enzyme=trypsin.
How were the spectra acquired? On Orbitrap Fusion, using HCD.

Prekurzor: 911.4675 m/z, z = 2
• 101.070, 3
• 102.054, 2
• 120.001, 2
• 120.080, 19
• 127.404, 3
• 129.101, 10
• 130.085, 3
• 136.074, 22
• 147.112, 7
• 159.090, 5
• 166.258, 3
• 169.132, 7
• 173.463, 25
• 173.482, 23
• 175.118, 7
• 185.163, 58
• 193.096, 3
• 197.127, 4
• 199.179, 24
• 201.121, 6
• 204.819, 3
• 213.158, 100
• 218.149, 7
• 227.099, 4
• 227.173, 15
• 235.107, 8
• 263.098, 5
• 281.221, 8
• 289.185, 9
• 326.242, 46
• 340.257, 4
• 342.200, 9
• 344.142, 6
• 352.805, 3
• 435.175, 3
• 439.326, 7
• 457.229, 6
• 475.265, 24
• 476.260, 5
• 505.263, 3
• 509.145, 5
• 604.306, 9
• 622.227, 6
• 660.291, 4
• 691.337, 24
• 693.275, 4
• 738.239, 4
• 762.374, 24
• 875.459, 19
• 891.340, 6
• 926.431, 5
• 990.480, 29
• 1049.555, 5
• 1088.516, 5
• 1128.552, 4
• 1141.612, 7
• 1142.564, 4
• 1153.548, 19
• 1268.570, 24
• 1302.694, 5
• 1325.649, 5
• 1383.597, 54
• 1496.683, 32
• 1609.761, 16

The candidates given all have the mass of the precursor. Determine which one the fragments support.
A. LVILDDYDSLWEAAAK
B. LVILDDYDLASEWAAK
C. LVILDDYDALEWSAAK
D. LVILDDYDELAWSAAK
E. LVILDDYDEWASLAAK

Answer: B
Matched fragment ions of the b and y series: 13 for A, 17 for B, 14 for C, 13 for D and 13 for E.

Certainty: 0.99
Fragment assignments:
immonium E: 102.054
y(1)-H2O: 129.101
y(1)-NH3: 130.085
immonium Y: 136.074
y(1): 147.112
immonium W: 159.090
a(2): 185.163
internal-IL-CO: 199.179
y(2)-NH3: 201.121
b(2): 213.158
y(2): 218.149
internal-IL: 227.173
y(3): 289.185
b(3): 326.242
internal-ILD: 342.200
internal-LDD: 344.142
b(4): 439.326
internal-ILDD: 457.229
y(4): 475.265
internal-DDYD: 509.145
y(5): 604.306
y(6): 691.337
y(7): 762.374
y(8): 875.459
y(9): 990.480
y(10): 1153.548
y(11): 1268.570
y(12): 1383.597
y(13): 1496.683
y(14): 1609.761